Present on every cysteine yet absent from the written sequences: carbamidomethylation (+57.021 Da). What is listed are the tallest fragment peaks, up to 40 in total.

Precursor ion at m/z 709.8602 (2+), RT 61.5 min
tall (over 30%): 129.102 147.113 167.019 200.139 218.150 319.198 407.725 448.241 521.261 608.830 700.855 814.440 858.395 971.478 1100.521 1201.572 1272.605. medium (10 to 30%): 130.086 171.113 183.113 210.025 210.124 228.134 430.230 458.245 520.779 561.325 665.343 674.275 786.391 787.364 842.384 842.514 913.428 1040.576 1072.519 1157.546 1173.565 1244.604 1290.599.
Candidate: SDAERDLAIETAK
Estimated probability: 0.99
Could also be: none
PTMs: none
Calculated monoisotopic mass: 1417.7049 Da
Error: +0.7 ppm
Matched intensity: 62%
Bond coverage: 8 of 12
Protein match: Osmotically-inducible protein Y (PA4739, Q9HV60)
Observed mass: 1417.706 Da
Order not shown by the fragments: S1-D2, A3-D6
Annotated peaks: y1 = 147.113, y2 = 218.150, y3 = 319.198, y4 = 448.241, y5 = 561.325, y11 2+ = 608.830, b6 = 674.275, b7 = 787.364, b8 = 858.395, b9 = 971.478, b10 = 1100.521, b11 = 1201.572, b12 = 1272.605, y1-H2O = 129.102, y1-NH3 = 130.086, y2-H2O = 200.139, y4-H2O = 430.230, a12 = 1244.604, precursor-H2O 2+ = 700.855

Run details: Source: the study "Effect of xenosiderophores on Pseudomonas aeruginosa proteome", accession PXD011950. Organism: Pseudomonas aeruginosa PAO1. The study asks how Pseudomonas aeruginosa changes its proteome when it senses siderophores made by other microbes (xenosiderophores). PAO1 was grown under iron starvation with or without different xenosiderophores, and cell lysates were analysed by shotgun proteomics in biological triplicates. Conditions of this sample: strain: PAO1; material: cell lysate; medium: iron-starvation medium. The peptides come from proteins digested with trypsin. The mass spectrometer used for acquisition was Q Exactive.